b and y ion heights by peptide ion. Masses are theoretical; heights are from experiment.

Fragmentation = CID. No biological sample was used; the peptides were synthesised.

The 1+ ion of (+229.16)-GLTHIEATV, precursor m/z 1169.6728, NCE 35
{400.276, 194}(b(2)) {501.323, 333}(b(3)) {638.382, 999}(b(4)) {669.357, 83}(y(6)) {751.466, 943}(b(5))
{770.404, 83}(y(7)) {880.509, 860}(b(6)) {883.488, 55}(y(8)) {951.546, 583}(b(7)) {1052.594, 194}(b(8))

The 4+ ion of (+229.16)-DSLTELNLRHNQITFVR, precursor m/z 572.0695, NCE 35
{175.119, 30}(y(1)) {345.197, 60}(b(1)) {382.227, 30}(y(6)^2) {421.256, 60}(y(3)) {428.583, 10}(y(10)^3)
{432.229, 70}(b(2)) {439.248, 20}(y(7)^2) {466.597, 20}(y(11)^3) {470.263, 20}(b(10)^3) {504.292, 230}(y(12)^3)
{507.778, 270}(y(8)^2) {522.303, 559}(y(4)) {545.313, 300}(b(3)) {547.306, 110}(y(13)^3) {550.964, 999}(b(12)^3)
{585.828, 120}(y(9)^2) {588.658, 150}(b(13)^3) {622.341, 30}(b(14)^3) {635.388, 340}(y(5)) {636.361, 200}(b(9)^2)
{642.370, 240}(y(10)^2) {646.361, 110}(b(4)) {647.694, 70}(y(16)^3) {671.364, 20}(b(15)^3) {699.392, 619}(y(11)^2)
{704.386, 70}(b(16)^3) {704.891, 320}(b(10)^2) {755.934, 250}(y(12)^2) {761.912, 160}(b(11)^2) {763.446, 100}(y(6))
{775.404, 320}(b(5)) {820.455, 130}(y(13)^2) {825.942, 70}(b(12)^2) {870.979, 30}(y(14)^2) {877.489, 20}(y(7))
{882.484, 20}(b(13)^2) {888.488, 30}(b(6)) {1002.531, 20}(b(7)) {1014.548, 10}(y(8))

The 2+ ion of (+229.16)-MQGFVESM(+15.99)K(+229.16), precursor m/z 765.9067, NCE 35
{361.211, 400}(b(1)) {376.276, 290}(y(1)) {489.269, 400}(b(2)) {523.311, 60}(y(2)) {546.291, 809}(b(3))
{585.805, 10}(y(8)^2) {610.343, 460}(y(3)) {693.359, 539}(b(4)) {739.386, 290}(y(4)) {792.428, 529}(b(5))
{838.454, 200}(y(5)) {921.470, 999}(b(6)) {985.523, 110}(y(6)) {1008.502, 180}(b(7)) {1042.544, 320}(y(7))
{1155.538, 80}(b(8)) {1170.603, 230}(y(8))

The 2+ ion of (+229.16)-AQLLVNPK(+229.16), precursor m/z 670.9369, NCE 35
{301.207, 150}(b(1)) {376.276, 260}(y(1)) {429.266, 300}(b(2)) {473.328, 999}(y(2)) {542.350, 440}(b(3))
{587.371, 490}(y(3)) {655.434, 569}(b(4)) {686.440, 360}(y(4)) {754.502, 559}(b(5)) {799.524, 330}(y(5))
{868.545, 669}(b(6)) {912.608, 180}(y(6)) {965.598, 20}(b(7)) {1040.667, 150}(y(7))

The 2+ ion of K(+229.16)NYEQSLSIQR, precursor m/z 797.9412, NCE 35
{303.178, 60}(y(2)) {416.262, 100}(y(3)) {446.740, 10}(b(5)^2) {472.308, 360}(b(2)) {480.759, 30}(y(8)^2)
{490.256, 80}(b(6)^2) {503.294, 200}(y(4)) {546.798, 20}(b(7)^2) {562.291, 20}(y(9)^2) {590.314, 90}(b(8)^2)
{616.378, 130}(y(5)) {619.312, 20}(y(10)^2) {635.371, 250}(b(3)) {646.856, 30}(b(9)^2) {703.410, 320}(y(6))
{710.885, 70}(b(10)^2) {764.414, 999}(b(4)) {831.468, 799}(y(7)) {892.473, 480}(b(5)) {960.511, 230}(y(8))
{979.505, 310}(b(6)) {1092.589, 490}(b(7)) {1123.574, 320}(y(9)) {1179.621, 310}(b(8)) {1237.617, 120}(y(10))
{1292.705, 230}(b(9)) {1420.763, 529}(b(10))

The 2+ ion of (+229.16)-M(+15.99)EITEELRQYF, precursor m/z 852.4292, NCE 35
{726.393, 500}(y(5)) {769.890, 999}(b(10)^2) {978.465, 250}(b(6)) {1085.526, 125}(y(8)) {1198.610, 125}(y(9))